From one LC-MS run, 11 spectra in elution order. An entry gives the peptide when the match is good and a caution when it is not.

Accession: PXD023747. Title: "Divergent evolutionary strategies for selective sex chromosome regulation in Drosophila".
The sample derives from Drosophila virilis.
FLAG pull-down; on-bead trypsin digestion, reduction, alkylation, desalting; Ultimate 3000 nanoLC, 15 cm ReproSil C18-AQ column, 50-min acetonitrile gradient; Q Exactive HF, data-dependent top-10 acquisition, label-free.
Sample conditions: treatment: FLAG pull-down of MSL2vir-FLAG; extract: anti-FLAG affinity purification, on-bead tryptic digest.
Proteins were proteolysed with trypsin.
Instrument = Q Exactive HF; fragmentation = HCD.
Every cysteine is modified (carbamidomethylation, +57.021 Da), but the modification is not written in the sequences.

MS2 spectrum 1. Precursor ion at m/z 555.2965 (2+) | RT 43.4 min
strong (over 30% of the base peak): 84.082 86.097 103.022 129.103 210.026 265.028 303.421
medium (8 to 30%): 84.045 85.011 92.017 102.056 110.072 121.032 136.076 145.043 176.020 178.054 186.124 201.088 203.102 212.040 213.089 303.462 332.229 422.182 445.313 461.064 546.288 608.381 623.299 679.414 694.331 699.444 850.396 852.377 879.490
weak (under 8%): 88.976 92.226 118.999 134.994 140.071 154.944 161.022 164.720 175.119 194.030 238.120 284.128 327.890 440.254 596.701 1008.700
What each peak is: y1-H2O 129.103, imm L/I 86.097, imm K-NH3 84.082, y6 679.414, y3 332.229, a1 102.056, y8 879.490, y5 608.381, imm Y 136.076, b2-H2O 213.089, imm E-H2O 84.045, y4 445.313, a2 203.102, precursor-H2O²⁺ 546.288, y8²⁺ 440.254, b3-H2O 284.128
Candidate peptides:
1. ETAEAYLGKK (prob. 0.90)

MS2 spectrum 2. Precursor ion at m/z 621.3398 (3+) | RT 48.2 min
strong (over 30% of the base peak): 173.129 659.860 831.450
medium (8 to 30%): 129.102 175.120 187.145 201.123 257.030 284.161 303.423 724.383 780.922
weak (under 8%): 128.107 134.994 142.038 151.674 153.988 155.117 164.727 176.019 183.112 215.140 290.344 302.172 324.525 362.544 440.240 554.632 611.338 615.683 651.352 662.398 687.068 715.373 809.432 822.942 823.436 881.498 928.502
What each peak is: y14²⁺ 831.450, a2 173.129, y11²⁺ 659.860, y13²⁺ 780.922, b2 201.123, y12²⁺ 724.383, TI-CO internal 187.145, y1 175.120, b3-H2O 284.161, y12-H2O²⁺ 715.373, y8 928.502, b3 302.172, y14-NH3²⁺ 822.942, TI internal 215.140, y14³⁺ 554.632, y6 662.398, y10²⁺ 611.338, b2-H2O 183.112, y11-NH3²⁺ 651.352
Candidate peptides:
1. TVTIEPHRHEGVFIAR (prob. 0.99)

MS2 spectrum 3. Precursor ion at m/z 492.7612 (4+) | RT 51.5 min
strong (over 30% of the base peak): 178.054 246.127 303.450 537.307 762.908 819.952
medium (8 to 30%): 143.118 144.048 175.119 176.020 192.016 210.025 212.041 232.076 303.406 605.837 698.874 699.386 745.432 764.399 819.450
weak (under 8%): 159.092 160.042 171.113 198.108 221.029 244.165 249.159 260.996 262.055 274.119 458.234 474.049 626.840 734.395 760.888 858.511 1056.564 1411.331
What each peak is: y14²⁺ 762.908, y10²⁺ 537.307, y15²⁺ 13C 819.952, y15²⁺ 819.450, y11²⁺ 605.837, y12²⁺ 698.874, AC internal 232.076, a2 143.118, y1 175.119, y13²⁺ 734.395, imm W 159.092, b2 171.113
Candidate peptides:
1. VACIGAWHPSRVSTTVAR (prob. 0.90)

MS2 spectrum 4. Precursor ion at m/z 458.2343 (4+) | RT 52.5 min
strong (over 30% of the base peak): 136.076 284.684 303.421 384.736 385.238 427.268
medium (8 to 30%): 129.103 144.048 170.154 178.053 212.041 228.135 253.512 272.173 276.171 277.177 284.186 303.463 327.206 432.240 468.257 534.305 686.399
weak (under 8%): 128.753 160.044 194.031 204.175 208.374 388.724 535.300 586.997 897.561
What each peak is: imm Y 136.076, y4 534.305, b2 228.135, y2 272.173, y8²⁺ 432.240, b3 327.206, y7²⁺ 388.724
Candidate peptides:
1. INVYYNEASGGKYVPR (prob. 0.90)

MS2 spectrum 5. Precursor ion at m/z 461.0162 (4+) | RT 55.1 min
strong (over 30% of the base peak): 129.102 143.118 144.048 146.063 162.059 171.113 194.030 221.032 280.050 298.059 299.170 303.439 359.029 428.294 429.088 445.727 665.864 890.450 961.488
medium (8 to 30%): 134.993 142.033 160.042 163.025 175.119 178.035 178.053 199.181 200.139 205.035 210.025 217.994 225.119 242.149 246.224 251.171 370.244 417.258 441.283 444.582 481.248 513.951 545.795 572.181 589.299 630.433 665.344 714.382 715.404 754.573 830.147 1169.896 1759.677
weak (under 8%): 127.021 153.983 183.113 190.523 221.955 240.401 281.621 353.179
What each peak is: y8 890.450, y8²⁺ 445.727, y1-H2O 129.102, y13²⁺ 665.864, y9 961.488, GLQ internal 299.170, a2 143.118, b2 171.113, VAA internal 242.149, y14²⁺ 715.404, y3 417.258, AAVK internal 370.244, y9²⁺ 481.248
Candidate peptides:
1. IGLQVAAVKAPGFGDNRK (prob. 0.90)

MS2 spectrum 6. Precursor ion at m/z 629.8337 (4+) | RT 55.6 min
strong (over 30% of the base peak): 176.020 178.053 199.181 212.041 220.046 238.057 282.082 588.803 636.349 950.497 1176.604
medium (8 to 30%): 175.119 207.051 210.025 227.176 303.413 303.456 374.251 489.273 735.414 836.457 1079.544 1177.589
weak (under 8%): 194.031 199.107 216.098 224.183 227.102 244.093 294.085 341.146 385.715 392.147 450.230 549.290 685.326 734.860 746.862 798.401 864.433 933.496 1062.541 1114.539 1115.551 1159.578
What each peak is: a2 199.181, y10 1176.604, y10²⁺ 588.803, y8 950.497, y5 636.349, b2 227.176, y6 735.414, y3 374.251, y1 175.119, y9 1079.544, y7 836.457, y4 489.273, PE internal 227.102, PE-CO internal 199.107, y10-NH3 1159.578, y13²⁺ 746.862, EN internal 244.093, y9-NH3 1062.541, y8-NH3 933.496, TN internal 216.098, NPE internal 341.146
Candidate peptides:
1. LIGDAAKNQLTTNPENTVFDAKR (prob. 0.99)

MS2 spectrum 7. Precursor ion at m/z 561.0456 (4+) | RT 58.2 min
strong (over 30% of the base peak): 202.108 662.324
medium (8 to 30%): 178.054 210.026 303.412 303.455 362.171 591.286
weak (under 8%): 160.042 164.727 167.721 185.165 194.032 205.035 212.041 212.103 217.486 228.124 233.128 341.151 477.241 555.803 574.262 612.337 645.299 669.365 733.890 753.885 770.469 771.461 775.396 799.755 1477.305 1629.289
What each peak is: y6 662.324, y5 591.286, b12²⁺ 733.890, y6-NH3 645.299, b11²⁺ 669.365, b6 770.469, y4 477.241, b9²⁺ 555.803, y7 775.396, b10²⁺ 612.337, y5-NH3 574.262
Candidate peptides:
1. KKVWLDPNEINEIANTNSR (prob. 0.90)

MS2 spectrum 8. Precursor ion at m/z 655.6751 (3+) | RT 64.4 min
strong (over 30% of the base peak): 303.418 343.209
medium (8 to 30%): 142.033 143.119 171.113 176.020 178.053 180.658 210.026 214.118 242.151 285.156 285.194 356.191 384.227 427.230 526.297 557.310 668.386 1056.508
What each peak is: y3 343.209, y11 1056.508, NAV internal 285.156, b2 171.113, a2 143.119, AAA internal 214.118, b5 384.227, b3 242.151, b7 526.297, ANAV internal 356.191, y5 557.310
Candidate peptides:
1. AVAAAAAAAAAVDGAANAVDPAR (prob. 0.90)

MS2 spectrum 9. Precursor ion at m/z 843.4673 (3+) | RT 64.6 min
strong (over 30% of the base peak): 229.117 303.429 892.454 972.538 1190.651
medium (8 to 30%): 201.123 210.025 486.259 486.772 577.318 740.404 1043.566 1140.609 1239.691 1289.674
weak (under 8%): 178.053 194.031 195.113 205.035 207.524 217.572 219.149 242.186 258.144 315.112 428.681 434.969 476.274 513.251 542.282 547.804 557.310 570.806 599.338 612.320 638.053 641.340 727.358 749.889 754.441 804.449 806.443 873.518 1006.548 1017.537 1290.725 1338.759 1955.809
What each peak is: y9 972.538, y11 1190.651, b2 229.117, y9²⁺ 486.772, b11 1140.609, y10 1043.566, a2 201.123, y5 577.318, b12 1239.691, b5 486.259, PGCVV internal 513.251, b6 599.338, b11²⁺ 570.806, y7 804.449, PGCVVV internal 612.320, y4 476.274, b13 1338.759, LK internal 242.186, TGV internal 258.144, PGC internal 315.112
Candidate peptides:
1. VETGVLKPGCVVVFAPANITTEVK (prob. 0.90)

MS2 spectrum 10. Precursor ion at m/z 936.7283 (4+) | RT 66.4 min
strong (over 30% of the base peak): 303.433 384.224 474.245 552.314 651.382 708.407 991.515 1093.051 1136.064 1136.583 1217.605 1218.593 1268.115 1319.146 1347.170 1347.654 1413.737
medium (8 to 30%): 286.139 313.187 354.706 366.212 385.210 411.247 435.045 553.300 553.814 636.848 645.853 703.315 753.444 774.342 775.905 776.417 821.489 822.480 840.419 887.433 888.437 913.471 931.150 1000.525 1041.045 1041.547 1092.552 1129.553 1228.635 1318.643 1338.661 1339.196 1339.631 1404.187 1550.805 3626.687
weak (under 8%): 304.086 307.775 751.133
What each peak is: y18²⁺ 991.515, y4 474.245, y24²⁺ 1347.170, y13 1413.737, GID internal 286.139, y19²⁺ 13C 1041.547, y7 774.342, y10 1129.553, y24-NH3²⁺ 1338.661, y11 1228.635, y8 887.433, y19²⁺ 1041.045, y14 1550.805, y14²⁺ 775.905, y16²⁺ 913.471, PAVGID internal 553.300, y6 703.315, y9 1000.525, VGID internal 385.210
Candidate peptides:
1. [+42.0106]-SKAPAVGIDLGTTYSCVGVFQHGKVEIIANDQGNR (prob. 0.90)

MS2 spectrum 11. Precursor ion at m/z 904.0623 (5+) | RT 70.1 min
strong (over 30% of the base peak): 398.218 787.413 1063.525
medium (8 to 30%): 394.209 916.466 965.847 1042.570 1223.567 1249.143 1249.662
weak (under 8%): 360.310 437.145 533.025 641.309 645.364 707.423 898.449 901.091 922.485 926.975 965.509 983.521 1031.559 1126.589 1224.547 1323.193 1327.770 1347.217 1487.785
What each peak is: y7 787.413, b3 398.218, y9 1063.525, y8 916.466, y10 1223.567, y7²⁺ 394.209, b9 1042.570, b6 707.423, y8-H2O 898.449, b26³⁺ 965.509, PANQMV internal 641.309, b25³⁺ 922.485, PLVTYA internal 645.364
Candidate peptides:
1. IHFPLVTYAPVISAEKAYHEQLSVAEITNACFEPANQMVK (prob. 0.60)